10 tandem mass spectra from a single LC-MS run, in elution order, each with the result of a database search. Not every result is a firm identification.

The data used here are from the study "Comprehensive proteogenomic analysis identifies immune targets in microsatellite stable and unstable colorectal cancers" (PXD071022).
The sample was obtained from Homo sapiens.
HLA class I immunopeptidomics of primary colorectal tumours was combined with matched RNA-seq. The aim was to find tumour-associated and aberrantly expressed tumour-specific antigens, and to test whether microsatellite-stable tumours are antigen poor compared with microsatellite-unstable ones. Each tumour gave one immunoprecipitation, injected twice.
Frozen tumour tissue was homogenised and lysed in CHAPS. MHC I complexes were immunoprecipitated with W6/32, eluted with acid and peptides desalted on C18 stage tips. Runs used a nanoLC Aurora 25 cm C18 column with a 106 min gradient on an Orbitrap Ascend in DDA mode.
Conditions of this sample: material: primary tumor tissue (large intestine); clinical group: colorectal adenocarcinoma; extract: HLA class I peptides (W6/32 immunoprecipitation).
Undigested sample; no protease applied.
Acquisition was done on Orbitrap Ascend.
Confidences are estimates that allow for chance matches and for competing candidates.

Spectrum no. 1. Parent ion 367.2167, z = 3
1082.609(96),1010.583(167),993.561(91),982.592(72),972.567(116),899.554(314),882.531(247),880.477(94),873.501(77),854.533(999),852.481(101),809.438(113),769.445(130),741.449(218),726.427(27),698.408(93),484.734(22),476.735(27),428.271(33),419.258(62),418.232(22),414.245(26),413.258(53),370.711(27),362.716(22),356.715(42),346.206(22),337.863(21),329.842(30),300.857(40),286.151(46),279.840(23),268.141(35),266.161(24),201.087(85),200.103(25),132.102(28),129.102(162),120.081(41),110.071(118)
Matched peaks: y2-H2O = 200.103 | y2-NH3 = 201.087 | b2-H2O = 268.141 | b2 = 286.151 | b3 = 414.245 | b5 = 698.408 | a6 = 741.449 | b6 = 769.445 | a7 = 854.533 | b7 = 882.531 | a8 = 982.592 | b8-NH3 = 993.561 | b8 = 1010.583
Putative peptide: REKQRALQA
Match confidence: 0.95

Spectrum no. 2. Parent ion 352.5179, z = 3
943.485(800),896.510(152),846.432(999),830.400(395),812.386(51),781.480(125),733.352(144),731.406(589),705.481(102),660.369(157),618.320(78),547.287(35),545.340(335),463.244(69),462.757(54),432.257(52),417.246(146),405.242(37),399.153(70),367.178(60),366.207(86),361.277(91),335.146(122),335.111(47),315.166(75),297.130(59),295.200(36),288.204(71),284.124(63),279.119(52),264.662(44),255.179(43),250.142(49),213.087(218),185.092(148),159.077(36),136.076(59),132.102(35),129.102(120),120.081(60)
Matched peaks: none
Putative peptide: none found

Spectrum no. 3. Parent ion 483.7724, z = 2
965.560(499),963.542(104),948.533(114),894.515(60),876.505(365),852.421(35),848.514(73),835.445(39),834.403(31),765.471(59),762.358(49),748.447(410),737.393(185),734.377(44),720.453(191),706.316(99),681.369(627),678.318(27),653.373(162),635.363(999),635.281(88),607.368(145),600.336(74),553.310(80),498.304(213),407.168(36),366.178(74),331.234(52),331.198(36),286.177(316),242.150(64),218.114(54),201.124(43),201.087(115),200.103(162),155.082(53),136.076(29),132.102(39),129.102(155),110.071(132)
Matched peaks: y1 = 132.102 | y3 = 286.177 | b3-NH3 = 366.178 | b5 = 553.310 | a6 = 653.373 | b6 = 681.369 | b8 = 835.445
Putative peptide: REPVAQPGL
Match confidence: 0.40
Probably mixed in: REIVHIQA/2 at m/z 483.28, with y2 = 218.114 | y3 = 331.198 | b4 = 498.304 | b5 = 635.363 | b6 = 748.447 | b7 = 876.505

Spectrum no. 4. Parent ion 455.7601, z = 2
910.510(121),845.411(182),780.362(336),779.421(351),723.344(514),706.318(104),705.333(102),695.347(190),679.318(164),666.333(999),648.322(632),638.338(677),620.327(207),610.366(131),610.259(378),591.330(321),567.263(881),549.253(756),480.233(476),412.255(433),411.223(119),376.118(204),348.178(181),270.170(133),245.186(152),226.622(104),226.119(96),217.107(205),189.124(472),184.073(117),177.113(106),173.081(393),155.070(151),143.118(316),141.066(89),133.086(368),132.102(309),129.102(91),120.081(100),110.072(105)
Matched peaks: Imm-H = 110.072 | y1 = 132.102 | y2 = 245.186 | b4 = 480.233 | b5-H2O = 549.253 | b5 = 567.263 | a6 = 638.338 | b6-H2O = 648.322 | b6 = 666.333 | b7 = 779.421 | parent = 910.510
Putative peptide: RDAHSVLL
Match confidence: 0.85

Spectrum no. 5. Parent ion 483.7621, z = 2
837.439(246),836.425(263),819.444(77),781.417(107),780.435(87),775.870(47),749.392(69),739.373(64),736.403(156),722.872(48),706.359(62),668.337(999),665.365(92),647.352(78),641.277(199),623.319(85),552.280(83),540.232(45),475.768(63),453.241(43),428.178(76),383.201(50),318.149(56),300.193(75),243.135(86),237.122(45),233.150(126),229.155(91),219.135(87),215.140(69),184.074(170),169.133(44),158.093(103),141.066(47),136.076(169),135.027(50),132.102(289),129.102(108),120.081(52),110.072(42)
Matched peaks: none
Putative peptide: no peptide assigned

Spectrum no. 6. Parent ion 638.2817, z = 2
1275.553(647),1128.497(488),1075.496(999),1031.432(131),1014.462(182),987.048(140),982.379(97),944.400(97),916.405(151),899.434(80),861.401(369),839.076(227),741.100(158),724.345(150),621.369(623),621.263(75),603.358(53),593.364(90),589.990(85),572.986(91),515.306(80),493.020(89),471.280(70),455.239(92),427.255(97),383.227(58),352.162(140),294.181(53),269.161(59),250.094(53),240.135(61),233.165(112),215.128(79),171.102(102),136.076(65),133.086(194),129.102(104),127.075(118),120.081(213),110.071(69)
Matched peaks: Imm-F = 120.081 | Imm-Y = 136.076 | y2 = 294.181 | y7 = 916.405 | b8 = 982.379 | y8 = 1031.432 | parent = 1275.553
Putative peptide: FPDEDSYQKF
Match confidence: 0.90

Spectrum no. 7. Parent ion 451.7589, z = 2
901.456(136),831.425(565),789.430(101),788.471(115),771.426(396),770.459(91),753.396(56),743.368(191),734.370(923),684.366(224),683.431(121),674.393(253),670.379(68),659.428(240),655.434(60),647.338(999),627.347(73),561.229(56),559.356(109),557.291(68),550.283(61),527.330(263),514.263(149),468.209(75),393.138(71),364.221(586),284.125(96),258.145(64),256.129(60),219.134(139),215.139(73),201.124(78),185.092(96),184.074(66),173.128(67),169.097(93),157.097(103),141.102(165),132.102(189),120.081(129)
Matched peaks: Imm-F = 120.081 | y1 = 132.102 | a2 = 201.124 | y5 = 527.330 | y6 = 674.393 | b7-H2O = 753.396 | b7 = 771.426 | y7 = 789.430
Putative peptide: IDFPARAI
Match confidence: 0.80

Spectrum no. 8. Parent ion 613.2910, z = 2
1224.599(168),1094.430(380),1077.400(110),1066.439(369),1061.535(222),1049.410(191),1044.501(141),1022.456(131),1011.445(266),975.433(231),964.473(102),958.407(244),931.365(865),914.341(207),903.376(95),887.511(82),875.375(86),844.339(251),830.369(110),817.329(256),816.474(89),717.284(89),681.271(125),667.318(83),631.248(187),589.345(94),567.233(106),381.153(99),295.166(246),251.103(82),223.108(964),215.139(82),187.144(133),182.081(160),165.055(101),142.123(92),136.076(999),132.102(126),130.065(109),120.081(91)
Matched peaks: none
Putative peptide: no reliable match
Seems to contain ions of: SYNEHWNYL/2 at m/z 613.27, with y1 = 132.102 | b2 = 251.103 | y2 = 295.166 | b5 = 631.248 | b6 = 817.329 | b7 = 931.365 | y7 = 975.433 | b8 = 1094.430

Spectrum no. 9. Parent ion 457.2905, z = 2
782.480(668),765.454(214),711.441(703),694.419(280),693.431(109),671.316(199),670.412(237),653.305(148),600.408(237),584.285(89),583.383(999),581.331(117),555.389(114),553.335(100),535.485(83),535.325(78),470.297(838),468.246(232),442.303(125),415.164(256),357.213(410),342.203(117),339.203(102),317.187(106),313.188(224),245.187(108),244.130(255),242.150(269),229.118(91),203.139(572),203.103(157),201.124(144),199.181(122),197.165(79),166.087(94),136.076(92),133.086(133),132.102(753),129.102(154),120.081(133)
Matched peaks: y1 = 132.102 | DL-CO internal = 201.124 | y2 = 203.139 | DL internal = 229.118 | LQ internal = 242.150 | b2 = 244.130 | y3-H2O = 313.188 | b3-H2O = 339.203 | DLL internal = 342.203 | b3 = 357.213 | a4 = 442.303 | b4 = 470.297 | a5 = 555.389 | b5 = 583.383 | b6-H2O = 693.431 | b6-NH3 = 694.419 | b6 = 711.441 | b7-NH3 = 765.454 | b7 = 782.480
Putative peptide: KDLLLQAL
Match confidence: 0.95

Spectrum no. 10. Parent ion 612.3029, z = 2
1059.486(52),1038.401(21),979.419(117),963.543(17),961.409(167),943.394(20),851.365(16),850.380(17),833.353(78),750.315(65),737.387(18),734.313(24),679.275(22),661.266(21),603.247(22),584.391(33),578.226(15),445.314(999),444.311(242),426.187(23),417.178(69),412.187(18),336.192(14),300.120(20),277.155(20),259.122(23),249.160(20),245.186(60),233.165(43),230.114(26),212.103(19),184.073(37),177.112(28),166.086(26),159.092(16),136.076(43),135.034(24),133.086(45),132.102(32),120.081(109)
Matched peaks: Imm-F = 120.081 | y1 = 132.102 | y2 = 245.186 | PDS internal = 300.120 | b5 = 578.226 | PDSMTA internal = 603.247 | b6-H2O = 661.266 | b6 = 679.275 | b7 = 750.315 | b8-H2O = 833.353 | b8 = 851.365 | b9-H2O = 961.409 | b9 = 979.419
Putative peptide: FPDSMTATQLL
Match confidence: 0.98